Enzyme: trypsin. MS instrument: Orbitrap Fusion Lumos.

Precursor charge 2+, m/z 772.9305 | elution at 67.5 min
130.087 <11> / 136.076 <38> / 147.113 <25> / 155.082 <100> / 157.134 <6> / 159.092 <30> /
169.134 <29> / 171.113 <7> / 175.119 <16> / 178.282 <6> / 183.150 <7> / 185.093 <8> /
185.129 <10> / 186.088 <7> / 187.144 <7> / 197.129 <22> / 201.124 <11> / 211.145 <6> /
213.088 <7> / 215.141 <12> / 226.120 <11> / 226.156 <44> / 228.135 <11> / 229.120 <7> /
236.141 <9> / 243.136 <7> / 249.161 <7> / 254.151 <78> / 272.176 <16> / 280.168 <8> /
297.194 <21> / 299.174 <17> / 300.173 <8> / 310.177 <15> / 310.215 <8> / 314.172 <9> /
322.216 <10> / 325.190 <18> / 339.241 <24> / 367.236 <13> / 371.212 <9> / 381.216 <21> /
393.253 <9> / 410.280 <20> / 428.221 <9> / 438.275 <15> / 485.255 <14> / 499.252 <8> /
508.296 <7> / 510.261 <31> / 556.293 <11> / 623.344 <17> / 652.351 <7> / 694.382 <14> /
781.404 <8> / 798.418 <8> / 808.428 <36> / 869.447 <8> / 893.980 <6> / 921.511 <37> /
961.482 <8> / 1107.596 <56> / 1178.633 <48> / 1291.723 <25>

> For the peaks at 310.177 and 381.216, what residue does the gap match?
The observed gap, 71.039, agrees with the residue mass of alanine (A), 71.037.

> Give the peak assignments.
147.113 (y1 +K); 310.177 (y2 +Y); 381.216 (y3 +A); 510.261 (y4 +E); 623.344 (y5 +I); 694.382 (y6 +A); 808.428 (y7 +N); 921.511 (y8 +L); 1107.596 (y9 +W); 1178.633 (y10 +A); 1291.723 (y11 +L); 155.082 (b2 +GP); 254.151 (b3 +V); 367.236 (b4 +L); 438.275 (b5 +A); 130.087 (y1-NH3); 236.141 (b3-H2O); 226.156 (a3); 339.241 (a4); 410.280 (a5); 157.134 (int(LA-CO)); 169.134 (int(PV-CO)); 185.129 (int(LA)); 186.088 (int(NA)); 197.129 (int(PV)); 215.141 (int(IE-CO)); 228.135 (int(LN)); 243.136 (int(IE)); 272.176 (int(WL-CO)); 299.174 (int(LNA)); 300.173 (int(WL)); 310.215 (int(PVL)); 314.172 (int(AIE)); 371.212 (int(LAW)); 485.255 (int(AWLN)); 136.076 (immonium Y); 159.092 (immonium W)

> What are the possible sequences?
GPVLAWLNAIEAYK (near certain, 99%)